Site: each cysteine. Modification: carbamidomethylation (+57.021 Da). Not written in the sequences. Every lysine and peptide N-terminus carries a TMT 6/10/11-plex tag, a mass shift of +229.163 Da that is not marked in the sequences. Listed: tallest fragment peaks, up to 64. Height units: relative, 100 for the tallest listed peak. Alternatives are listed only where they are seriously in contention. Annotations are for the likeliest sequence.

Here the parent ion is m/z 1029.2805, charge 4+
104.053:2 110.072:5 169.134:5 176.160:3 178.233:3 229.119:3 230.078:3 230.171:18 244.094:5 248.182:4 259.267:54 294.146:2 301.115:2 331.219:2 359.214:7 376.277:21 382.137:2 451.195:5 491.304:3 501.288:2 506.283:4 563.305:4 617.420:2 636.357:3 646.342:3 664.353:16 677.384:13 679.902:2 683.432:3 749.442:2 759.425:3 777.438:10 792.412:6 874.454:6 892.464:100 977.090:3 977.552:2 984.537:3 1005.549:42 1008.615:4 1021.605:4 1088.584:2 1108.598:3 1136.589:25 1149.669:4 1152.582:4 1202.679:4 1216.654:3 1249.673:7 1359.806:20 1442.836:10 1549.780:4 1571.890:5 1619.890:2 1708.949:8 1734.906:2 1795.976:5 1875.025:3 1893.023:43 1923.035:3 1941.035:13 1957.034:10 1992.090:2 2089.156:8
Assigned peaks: b6 at 892.464 | b7 at 1005.549 | y1 at 376.277 | y7 at 1359.806 | whole tag at 230.171 | b4 at 664.353 | y3 at 677.384 | y12 at 1941.035 | b5 at 777.438 | b1 at 359.214 | y4 at 792.412 | Imm-H at 110.072 | internal EN at 244.094 | internal PSHE at 451.195 | b2 at 506.283 | b3 at 563.305 | y5 at 1149.669 | b8 at 1152.582 | b4-H2O at 646.342 | internal PLKDWD at 984.537 | internal LD at 229.119 | a4 at 636.357 | b5-H2O at 759.425 | y12-H2O at 1923.035 | internal PLKD at 683.432 | y2 at 491.304 | a5 at 749.442 | b14 at 1734.906 | b8-CH4SO at 1088.584 | a7 at 977.552 | a1 at 331.219 | Imm-M at 104.053 | y9 at 1619.890
Proposed sequence: EFGTLDIM[Oxidation]INNAGLENPVPSHEMPLKDWDK
Conf.: 70%
Other candidates: EFGTLDIMINNAGLENPVPSHEM[Oxidation]PLKDWDK, 20%
The peaks do not settle the modification site.
Source protein: Glucose 1-dehydrogenase (gdh, P12310)

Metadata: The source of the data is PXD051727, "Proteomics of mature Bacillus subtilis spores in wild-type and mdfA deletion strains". Organism: Bacillus subtilis PY79. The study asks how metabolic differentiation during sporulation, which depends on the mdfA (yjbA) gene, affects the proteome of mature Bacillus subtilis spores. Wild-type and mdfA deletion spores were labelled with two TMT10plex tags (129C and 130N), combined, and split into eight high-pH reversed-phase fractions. Peptides were produced with trypsin as the protease. Source instrument: Orbitrap Fusion.